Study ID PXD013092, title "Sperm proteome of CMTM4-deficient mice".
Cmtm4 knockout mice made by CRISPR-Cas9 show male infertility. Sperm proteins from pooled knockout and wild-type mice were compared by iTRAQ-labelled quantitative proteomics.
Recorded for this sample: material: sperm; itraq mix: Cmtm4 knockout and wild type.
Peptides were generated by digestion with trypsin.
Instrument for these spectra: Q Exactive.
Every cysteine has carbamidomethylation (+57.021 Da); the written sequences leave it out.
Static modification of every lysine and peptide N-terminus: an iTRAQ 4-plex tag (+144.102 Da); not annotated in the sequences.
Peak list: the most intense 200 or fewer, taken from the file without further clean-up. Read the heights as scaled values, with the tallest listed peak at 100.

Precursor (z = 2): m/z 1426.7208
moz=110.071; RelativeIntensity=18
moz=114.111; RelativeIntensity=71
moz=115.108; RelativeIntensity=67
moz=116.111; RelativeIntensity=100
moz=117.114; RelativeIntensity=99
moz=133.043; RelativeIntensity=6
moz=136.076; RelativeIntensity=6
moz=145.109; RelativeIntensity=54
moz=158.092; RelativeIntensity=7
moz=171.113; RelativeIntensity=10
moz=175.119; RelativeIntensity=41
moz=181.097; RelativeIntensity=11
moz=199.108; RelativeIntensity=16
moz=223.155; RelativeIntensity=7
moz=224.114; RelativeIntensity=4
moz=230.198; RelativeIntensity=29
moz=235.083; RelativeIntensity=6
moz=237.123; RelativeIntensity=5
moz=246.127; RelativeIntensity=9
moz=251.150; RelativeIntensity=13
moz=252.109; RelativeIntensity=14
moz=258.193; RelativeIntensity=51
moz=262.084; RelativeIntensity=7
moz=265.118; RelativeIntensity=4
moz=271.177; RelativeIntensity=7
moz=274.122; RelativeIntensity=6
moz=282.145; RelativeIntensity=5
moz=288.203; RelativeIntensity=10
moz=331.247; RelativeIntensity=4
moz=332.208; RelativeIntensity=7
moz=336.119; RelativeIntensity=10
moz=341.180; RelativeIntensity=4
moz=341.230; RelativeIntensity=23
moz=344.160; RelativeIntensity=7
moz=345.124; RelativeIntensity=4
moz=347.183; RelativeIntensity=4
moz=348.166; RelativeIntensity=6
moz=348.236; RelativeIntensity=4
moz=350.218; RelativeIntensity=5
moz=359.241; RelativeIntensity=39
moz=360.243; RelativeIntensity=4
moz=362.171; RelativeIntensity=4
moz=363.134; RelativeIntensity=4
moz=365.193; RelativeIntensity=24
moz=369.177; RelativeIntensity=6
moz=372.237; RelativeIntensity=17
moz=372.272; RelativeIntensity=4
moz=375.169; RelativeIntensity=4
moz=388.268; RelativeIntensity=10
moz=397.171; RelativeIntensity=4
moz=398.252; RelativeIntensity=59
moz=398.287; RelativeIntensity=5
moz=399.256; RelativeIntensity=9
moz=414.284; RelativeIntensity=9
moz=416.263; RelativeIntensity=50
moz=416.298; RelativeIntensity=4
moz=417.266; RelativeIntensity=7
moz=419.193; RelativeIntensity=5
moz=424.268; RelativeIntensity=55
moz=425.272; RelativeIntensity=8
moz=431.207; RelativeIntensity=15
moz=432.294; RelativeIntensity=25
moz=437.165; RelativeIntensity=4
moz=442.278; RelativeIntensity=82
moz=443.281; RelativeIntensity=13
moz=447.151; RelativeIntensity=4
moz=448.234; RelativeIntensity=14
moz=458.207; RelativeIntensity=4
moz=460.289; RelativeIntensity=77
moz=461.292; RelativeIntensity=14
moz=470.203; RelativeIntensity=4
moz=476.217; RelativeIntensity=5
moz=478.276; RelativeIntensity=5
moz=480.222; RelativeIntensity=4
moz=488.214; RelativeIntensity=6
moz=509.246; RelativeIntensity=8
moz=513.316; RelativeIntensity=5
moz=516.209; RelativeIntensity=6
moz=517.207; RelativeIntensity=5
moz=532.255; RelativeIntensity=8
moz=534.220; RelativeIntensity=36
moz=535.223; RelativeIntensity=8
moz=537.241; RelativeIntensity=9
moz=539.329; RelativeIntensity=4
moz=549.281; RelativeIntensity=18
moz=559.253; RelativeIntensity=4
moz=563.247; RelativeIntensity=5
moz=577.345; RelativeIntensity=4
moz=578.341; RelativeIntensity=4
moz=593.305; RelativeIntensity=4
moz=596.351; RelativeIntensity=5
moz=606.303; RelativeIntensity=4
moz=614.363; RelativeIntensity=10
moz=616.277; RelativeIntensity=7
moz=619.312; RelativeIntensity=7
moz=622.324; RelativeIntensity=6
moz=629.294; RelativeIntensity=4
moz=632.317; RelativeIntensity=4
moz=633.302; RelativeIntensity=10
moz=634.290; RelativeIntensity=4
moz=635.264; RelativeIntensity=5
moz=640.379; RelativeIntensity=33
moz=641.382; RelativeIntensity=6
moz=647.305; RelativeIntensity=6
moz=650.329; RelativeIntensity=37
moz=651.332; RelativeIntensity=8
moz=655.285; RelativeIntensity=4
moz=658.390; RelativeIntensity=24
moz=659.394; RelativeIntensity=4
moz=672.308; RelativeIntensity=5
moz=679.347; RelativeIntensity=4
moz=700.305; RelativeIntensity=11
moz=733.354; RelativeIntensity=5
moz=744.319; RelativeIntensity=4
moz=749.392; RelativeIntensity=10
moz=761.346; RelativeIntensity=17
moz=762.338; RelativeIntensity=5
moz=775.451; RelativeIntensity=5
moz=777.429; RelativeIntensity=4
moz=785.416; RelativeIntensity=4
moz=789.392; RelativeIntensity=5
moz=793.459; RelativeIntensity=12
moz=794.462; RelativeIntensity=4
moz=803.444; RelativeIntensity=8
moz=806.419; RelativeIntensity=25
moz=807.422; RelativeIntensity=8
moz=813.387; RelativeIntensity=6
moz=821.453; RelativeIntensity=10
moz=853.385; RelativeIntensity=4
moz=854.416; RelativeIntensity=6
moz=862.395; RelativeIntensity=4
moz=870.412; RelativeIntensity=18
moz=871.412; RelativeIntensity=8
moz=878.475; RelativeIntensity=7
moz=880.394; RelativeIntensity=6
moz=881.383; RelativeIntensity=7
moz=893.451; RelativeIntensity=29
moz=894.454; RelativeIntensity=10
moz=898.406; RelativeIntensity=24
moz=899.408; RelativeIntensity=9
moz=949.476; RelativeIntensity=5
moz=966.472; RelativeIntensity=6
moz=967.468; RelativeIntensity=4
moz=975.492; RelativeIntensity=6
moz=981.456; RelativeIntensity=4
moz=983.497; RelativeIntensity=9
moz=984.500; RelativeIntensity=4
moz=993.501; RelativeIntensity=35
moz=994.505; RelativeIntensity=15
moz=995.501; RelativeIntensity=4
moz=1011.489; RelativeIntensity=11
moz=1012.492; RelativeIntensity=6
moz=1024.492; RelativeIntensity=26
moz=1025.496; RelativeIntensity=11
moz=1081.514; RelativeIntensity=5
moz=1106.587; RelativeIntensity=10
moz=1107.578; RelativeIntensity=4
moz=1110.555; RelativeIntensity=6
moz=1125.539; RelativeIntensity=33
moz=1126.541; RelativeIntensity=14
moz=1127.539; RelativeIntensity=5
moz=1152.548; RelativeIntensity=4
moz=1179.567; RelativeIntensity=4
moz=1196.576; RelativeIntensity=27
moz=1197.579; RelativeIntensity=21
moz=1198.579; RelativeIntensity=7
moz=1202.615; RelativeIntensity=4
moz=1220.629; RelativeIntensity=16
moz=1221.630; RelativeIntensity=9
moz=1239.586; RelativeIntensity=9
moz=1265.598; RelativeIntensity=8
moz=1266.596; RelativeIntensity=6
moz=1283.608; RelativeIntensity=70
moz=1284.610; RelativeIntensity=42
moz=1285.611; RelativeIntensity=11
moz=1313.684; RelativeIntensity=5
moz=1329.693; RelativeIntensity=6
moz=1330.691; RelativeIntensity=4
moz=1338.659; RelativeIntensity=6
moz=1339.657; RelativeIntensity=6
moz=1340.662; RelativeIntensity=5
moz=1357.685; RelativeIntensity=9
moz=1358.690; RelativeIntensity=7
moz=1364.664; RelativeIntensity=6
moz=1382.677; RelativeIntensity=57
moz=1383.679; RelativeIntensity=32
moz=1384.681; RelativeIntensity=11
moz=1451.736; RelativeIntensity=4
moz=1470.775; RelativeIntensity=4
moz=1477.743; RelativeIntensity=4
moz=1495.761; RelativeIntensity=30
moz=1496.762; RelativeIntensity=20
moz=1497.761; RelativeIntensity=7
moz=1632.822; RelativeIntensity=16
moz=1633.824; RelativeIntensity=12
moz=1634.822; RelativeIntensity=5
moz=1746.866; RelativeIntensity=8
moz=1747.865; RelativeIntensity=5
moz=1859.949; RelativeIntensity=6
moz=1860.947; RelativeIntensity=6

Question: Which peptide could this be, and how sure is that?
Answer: LTTPTYGDLNHLVSATMSGVTTCLR
Certainty: 99%
Next best: none

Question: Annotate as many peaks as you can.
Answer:
175.119	y1 +R
288.203	y2 +L
448.234	y3 +C
549.281	y4 +T
650.329	y5 +T
749.392	y6 +V
806.419	y7 +G
893.451	y8 +S
1024.492	y9 +M
1125.539	y10 +T
1196.576	y11 +A
1283.608	y12 +S
1382.677	y13 +V
1495.761	y14 +L
1632.822	y15 +H
1746.866	y16 +N
1859.949	y17 +L
258.193	b1 +L
359.241	b2 +T
460.289	b3 +T
658.390	b5 +PT
821.453	b6 +Y
878.475	b7 +G
993.501	b8 +D
1106.587	b9 +L
1220.629	b10 +N
1357.685	b11 +H
1470.775	b12 +L
785.416	b13(2+) +V
1339.657	b24(2+)
158.092	y1-NH3
271.177	y2-NH3
431.207	y3-NH3
532.255	y4-NH3
632.317	y5-H2O
633.302	y5-NH3
789.392	y7-NH3
1265.598	y12-H2O
1364.664	y13-H2O
1477.743	y14-H2O
341.230	b2-H2O
442.278	b3-H2O
539.329	b4-H2O
640.379	b5-H2O
803.444	b6-H2O
975.492	b8-H2O
1202.615	b10-H2O
230.198	a1
331.247	a2
432.294	a3
793.459	a6
1329.693	a11
171.113	internal TP-CO
181.097	internal TP-H2O
199.108	internal TP
223.155	internal HL-CO
224.114	internal NH-CO
237.123	internal TY-CO
246.127	internal CL-CO
251.150	internal HL
252.109	internal NH
262.084	internal TC
265.118	internal TY
274.122	internal CL
336.119	internal YGD
344.160	internal PTY-H2O
345.124	internal TTC-H2O
350.218	internal HLV
362.171	internal PTY
363.134	internal TTC
365.193	internal LNH
375.169	internal TCL
419.193	internal PTYG
437.165	internal TYGD
476.217	internal TTCL
478.276	internal LNHL
480.222	internal DLNH
534.220	internal PTYGD
647.305	internal PTYGDL
110.071	H immonium
133.043	C(cam) immonium
136.076	Y immonium
145.109	whole tag
114.111	tag reporter
115.108	tag reporter
116.111	tag reporter
117.114	tag reporter
360.243	b2 M+1
443.281	b3-H2O M+1
461.292	b3 M+1
535.223	internal PTYGD M+1
641.382	b5-H2O M+1
651.332	y5 M+1
659.394	b5 M+1
794.462	a6 M+1
807.422	y7 M+1
894.454	y8 M+1
994.505	b8 M+1
995.501	b8 M+2
1025.496	y9 M+1
1126.541	y10 M+1
1127.539	y10 M+2
1197.579	y11 M+1
1198.579	y11 M+2
1221.630	b10 M+1
1266.596	y12-H2O M+1
1284.610	y12 M+1
1285.611	y12 M+2
1330.691	a11 M+1
1358.690	b11 M+1
1383.679	y13 M+1
1384.681	y13 M+2
1496.762	y14 M+1
1497.761	y14 M+2
1633.824	y15 M+1
1634.822	y15 M+2
1747.865	y16 M+1
1860.947	y17 M+1

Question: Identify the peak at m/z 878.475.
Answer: The peak at m/z 878.475 comes from b7, that is, the first 7 residues (LTTPTYG), charge 1+.

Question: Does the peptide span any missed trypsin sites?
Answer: There are none.